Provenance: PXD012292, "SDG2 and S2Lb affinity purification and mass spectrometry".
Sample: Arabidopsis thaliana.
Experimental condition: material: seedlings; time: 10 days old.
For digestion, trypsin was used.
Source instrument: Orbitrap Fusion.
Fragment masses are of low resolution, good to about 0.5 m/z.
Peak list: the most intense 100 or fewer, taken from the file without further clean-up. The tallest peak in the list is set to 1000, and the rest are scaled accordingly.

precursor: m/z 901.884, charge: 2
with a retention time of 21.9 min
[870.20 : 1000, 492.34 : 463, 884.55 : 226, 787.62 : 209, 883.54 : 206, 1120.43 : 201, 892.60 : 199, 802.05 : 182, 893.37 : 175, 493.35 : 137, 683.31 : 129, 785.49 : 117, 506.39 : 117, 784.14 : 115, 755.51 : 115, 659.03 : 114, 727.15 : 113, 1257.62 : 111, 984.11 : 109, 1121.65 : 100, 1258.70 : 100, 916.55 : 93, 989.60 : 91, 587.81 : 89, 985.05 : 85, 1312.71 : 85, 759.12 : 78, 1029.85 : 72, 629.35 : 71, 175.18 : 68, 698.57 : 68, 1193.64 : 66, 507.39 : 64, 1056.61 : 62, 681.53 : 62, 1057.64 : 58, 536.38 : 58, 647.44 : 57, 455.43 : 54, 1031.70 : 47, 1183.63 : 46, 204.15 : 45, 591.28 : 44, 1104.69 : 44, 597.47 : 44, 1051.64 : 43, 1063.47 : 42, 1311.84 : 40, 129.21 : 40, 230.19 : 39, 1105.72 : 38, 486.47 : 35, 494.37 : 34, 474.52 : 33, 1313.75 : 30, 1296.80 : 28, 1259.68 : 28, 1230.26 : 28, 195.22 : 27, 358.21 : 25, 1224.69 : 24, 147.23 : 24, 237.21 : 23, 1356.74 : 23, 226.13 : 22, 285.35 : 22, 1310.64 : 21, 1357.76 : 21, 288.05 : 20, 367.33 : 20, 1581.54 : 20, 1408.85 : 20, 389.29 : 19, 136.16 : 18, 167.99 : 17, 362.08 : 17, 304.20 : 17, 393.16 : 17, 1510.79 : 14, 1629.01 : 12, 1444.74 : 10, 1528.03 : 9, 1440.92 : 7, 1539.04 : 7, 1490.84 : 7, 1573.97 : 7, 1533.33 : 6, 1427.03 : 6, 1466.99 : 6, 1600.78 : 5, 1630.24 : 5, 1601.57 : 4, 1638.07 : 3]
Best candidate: TQGC[+57.0215]VHGFYGASSM[+15.9949]ER (confidence 0.99)
Modifications: carbamidomethylation on C4 and oxidation on M14; Chemical formula: C74H111N23O26S2; Matched intensity: 18%; Bonds covered: 9 of 15; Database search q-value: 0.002; Order taken from the database: T1-Q2, Y9-M14
Peaks accounted for: [(175.18, "y1 +R"), (304.20, "y2 +E"), (916.55, "y8"), (1063.47, "y9 +F"), (1120.43, "y10 +G"), (1257.62, "y11 +H"), (629.35, "y11^2+"), (1356.74, "y12 +V"), (759.12, "y13^2+ +C[+57.0215]"), (787.62, "y14^2+ +G"), (230.19, "b2 +TQ"), (683.31, "b6"), (136.16, "immonium Y"), (1258.70, "y11 13C"), (1357.76, "y12 13C")]